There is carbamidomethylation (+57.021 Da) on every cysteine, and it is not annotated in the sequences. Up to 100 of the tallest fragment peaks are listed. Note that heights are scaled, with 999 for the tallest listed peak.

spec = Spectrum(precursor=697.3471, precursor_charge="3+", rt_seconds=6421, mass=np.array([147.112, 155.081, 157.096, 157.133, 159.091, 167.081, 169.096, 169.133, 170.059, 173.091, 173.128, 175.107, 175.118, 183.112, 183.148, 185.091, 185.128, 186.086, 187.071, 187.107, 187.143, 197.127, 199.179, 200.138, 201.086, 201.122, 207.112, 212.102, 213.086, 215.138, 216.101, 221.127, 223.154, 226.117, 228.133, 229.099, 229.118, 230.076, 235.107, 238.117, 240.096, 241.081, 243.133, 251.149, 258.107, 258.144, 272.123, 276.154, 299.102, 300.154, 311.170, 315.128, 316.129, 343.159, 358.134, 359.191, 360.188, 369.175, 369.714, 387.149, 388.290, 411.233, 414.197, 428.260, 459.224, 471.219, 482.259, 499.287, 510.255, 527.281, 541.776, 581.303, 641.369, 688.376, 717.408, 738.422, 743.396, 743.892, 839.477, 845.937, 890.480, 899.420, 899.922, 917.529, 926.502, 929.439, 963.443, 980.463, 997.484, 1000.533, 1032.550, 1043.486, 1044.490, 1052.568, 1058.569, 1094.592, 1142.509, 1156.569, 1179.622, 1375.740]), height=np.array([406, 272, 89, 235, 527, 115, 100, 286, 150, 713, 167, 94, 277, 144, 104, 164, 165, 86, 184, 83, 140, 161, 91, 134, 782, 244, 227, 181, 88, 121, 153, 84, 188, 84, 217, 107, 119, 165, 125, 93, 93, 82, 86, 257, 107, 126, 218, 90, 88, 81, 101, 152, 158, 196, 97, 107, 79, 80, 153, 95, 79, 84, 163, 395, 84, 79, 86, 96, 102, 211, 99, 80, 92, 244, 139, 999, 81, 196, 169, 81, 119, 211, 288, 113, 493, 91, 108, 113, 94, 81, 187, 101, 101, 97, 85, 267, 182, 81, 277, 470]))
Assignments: y1 (147.112); y3 (388.290); y6 (717.408); y8 (917.529); y9 (1032.550); y10 (1179.622); y12 (1375.740); y12++ (688.376); b2 (201.086); b3 (272.123); y10-H2O++ (581.303); y13-H2O++ (743.396); y13-NH3++ (743.892); a2 (173.091); internal AEG-H2O (240.096); internal AEG (258.107); internal GEQ (315.128); internal EAEG (387.149); internal PVFD (459.224)
Top hit: AEAEGEQPVFDSLEAELKK
Reliability: near certain
Monoisotopic mass: 2089.0215 Da
Matched intensity: 26%
Bonds covered: 9 of 18
From protein: Plectin b (LOC115567390, A0A671WSJ2)
Observed mass: 2089.019 Da
Residues the ladder does not order: A1-E2, E4-Q7, P8-V9, S12-L13, E14-E16, L17-K18
Apparently also in the isolation window: ALDNILNDQPASTPNVPGVR, 3+, precursor 697.70. Ions: y1 (175.118); b2 (185.128); b3 (300.154); b4 (414.197); y4 (428.260); b5 (527.281); y6 (641.369); y7 (738.422); y9 (926.502); b9 (997.484); y11 (1094.592)

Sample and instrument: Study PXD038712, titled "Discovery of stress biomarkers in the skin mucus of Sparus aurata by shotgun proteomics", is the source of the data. Derived from Sparus aurata. Sample details: material: skin mucus; treatment: hypoxia. Digestion enzyme: trypsin. Measurements were performed with Q Exactive as the instrument.